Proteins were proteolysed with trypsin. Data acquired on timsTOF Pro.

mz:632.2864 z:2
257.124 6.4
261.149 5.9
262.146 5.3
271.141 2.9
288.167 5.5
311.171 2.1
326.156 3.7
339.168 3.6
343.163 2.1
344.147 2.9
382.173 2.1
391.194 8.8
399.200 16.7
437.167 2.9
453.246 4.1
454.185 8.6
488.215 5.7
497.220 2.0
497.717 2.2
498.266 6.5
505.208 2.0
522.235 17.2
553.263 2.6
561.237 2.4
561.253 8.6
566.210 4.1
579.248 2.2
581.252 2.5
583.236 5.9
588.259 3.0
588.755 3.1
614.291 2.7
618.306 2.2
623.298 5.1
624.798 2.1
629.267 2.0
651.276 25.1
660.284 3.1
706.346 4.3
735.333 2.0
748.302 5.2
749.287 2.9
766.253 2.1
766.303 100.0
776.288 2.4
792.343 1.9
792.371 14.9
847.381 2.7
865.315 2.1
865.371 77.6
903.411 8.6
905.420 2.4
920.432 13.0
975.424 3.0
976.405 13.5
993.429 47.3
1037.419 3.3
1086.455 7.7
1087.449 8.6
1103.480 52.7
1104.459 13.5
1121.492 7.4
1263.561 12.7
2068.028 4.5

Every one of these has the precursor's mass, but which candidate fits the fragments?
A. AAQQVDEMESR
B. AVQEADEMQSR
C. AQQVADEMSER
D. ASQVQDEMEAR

Option A. How many b and y ions match? 12 for A, 0 for B, 5 for C and 0 for D.

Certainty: high
Fragment annotation: y3 (391.194); y4 (522.235); y5 (651.276); y6 (766.303); y7 (865.371); y8 (993.429); y8 2+ (497.220); y9 (1121.492); y9 2+ (561.253); b3 (271.141); b4 (399.200); b5 (498.266); y4-NH3 (505.208); y6-H2O (748.302); y8-H2O (975.424); y8-NH3 (976.405); y8-H2O 2+ (488.215); y9-H2O (1103.480); y9-NH3 (1104.459); y10-NH3 2+ (588.259); b4-NH3 (382.173); p (1263.561); internal QQ (257.124); internal QVD (343.163); internal VDE (344.147); y8 2+ isotope (497.717); y10-NH3 2+ isotope (588.755)